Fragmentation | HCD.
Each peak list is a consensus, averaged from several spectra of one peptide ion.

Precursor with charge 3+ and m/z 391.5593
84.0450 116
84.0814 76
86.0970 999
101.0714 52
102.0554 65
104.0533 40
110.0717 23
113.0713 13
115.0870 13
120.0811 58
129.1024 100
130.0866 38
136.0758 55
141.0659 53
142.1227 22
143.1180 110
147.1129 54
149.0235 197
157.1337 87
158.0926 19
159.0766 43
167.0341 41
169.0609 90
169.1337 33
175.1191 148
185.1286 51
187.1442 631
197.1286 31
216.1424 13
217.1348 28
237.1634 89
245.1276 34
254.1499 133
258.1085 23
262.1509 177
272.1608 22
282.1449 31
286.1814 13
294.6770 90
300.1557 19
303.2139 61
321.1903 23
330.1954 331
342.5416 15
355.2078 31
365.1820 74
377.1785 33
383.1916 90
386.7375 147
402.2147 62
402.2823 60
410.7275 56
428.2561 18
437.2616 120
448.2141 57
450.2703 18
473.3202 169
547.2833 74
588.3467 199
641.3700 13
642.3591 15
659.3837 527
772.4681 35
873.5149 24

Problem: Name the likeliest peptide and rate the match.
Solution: EGITIADAVKR (99%)

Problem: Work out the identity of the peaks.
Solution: {"imm(L/I)": 86.0970, "y6": 659.3837, "y6^2": 330.1954, "y5": 588.3467, "y4": 473.3202, "y1": 175.1191, "y7^2": 386.7375, "y8^2": 437.2616, "imm(E-18)": 84.0450, "b4-18": 383.1916, "b2-18": 169.0609, "y5^2": 294.6770, "y4^2": 237.1634, "int IA-28": 157.1337, "imm(K-17)": 84.0814, "a1": 102.0554, "y2": 303.2139, "y3": 402.2823, "int IA": 185.1286, "a2": 159.0766, "y7": 772.4681, "b3-18": 282.1449, "y8": 873.5149, "y6-18^2": 321.1903, "int ADA": 258.1085, "a3": 272.1608, "y1-17": 158.0926, "b3": 300.1557, "y8-18^2": 428.2561, "y6-17": 642.3591, "int TIA": 286.1814, "y6-18": 641.3700}

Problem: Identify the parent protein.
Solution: Phosphoribosylformylglycinamidine synthase (purL, P15254), residues 629 to 639.